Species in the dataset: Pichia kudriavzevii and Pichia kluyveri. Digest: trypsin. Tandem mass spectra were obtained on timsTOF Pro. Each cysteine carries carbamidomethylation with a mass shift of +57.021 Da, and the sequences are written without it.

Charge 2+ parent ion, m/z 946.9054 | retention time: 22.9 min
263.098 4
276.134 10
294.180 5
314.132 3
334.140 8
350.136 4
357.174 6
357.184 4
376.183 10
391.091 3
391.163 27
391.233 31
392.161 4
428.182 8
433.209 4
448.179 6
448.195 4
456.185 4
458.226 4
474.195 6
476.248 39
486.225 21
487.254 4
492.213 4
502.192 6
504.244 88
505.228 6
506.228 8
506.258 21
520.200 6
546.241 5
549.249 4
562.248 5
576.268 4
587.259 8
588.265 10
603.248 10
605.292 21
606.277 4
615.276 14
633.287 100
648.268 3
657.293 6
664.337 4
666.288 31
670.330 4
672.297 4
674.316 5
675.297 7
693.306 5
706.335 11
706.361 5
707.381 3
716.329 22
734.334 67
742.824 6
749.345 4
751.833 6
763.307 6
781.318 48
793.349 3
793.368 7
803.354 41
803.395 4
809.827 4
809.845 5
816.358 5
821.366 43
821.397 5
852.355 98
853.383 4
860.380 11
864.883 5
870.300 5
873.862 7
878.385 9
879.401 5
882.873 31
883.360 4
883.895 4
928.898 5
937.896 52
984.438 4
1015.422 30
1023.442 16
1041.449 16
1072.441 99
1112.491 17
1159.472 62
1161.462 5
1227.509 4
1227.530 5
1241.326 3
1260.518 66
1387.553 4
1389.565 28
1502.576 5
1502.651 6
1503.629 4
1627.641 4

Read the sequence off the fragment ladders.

With m/z 946.9054 and charge 2+, the precursor has a neutral mass of 1891.796 Da.

The y ions, taken from the C-terminus, build up from water plus a proton (19.018):
y2 294.180: +275.162 = a gap, perhaps F + K
y3 391.233: +97.053 = P
y4 506.258: +115.025 = D
y5 666.288: +160.030 = C(+57.02)
y6 781.318: +115.030 = D
y7 852.355: +71.037 = A
y8 1015.422: +163.067 = Y
y9 1072.441: +57.019 = G
y10 1159.472: +87.031 = S
y11 1260.518: +101.046 = T
y12 1389.565: +129.047 = E
y13 1502.651: +113.086 = L/I
Between the last y ion and the whole peptide (MH+): 390.15 = residues not identified by this step

Stepping through the b ions from the N-terminus, beginning from a proton (1.007):
b ion 276.134: +275.127 = a gap, perhaps F + Q, or K + M(+15.99)
b ion 391.163: +115.029 = D
b ion 504.244: +113.081 = L/I
b ion 633.287: +129.043 = E
b ion 734.334: +101.047 = T
b ion 821.366: +87.032 = S
b ion 878.385: +57.019 = G
b ion 1041.449: +163.064 = Y
b ion 1112.491: +71.042 = A
b ion 1227.509: +115.018 = D
b ion 1387.553: +160.044 = C(+57.02)
b ion 1502.576: +115.023 = D
Gap between the last b ion and the whole peptide (MH+, less water): 372.22 = residues not identified by this step

These steps get as far as {275.127}DLETSGYADCDP{275.162}, leaving the gaps open. Leu and Ile weigh the same, so both are written L.

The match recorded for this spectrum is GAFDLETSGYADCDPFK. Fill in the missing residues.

GAF accounts for the 275.127 gap (calc. 275.127).
FK accounts for the 275.162 gap (calc. 275.163).
Its calculated mass is 1891.793 Da, and the precursor gives 1891.796.

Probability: 99%
Interpreted peaks:
* 276.13 = b3+
* 294.18 = y2+
* 334.14 = int AFD
* 350.14 = int YAD
* 376.18 = int FDL
* 391.09 = int DCD
* 391.16 = b4+
* 391.23 = y3+
* 476.25 = a5+
* 504.24 = b5+
* 505.23 = int FDLE
* 506.26 = y4+
* 605.29 = a6+
* 615.28 = b6-H2O+
* 633.29 = b6+
* 666.29 = y5+
* 706.34 = a7+
* 716.33 = b7-H2O+
* 734.33 = b7+
* 742.82 = y13-H2O++
* 751.83 = y13++
* 763.31 = y6-H2O+
* 781.32 = y6+
* 793.37 = a8+
* 803.35 = b8-H2O+
* 821.37 = b8+
* 852.36 = y7+
* 860.38 = b9-H2O+
* 873.86 = y15-H2O++
* 878.39 = b9+
* 882.87 = y15++
* 937.90 = parent-H2O++
* 1015.42 = y8+
* 1023.44 = b10-H2O+
* 1041.45 = b10+
* 1072.44 = y9+
* 1112.49 = b11+
* 1159.47 = y10+
* 1227.51 = b12+
* 1260.52 = y11+
* 1387.55 = b13+
* 1389.57 = y12+
* 1502.58 = b14+
* 1502.65 = y13+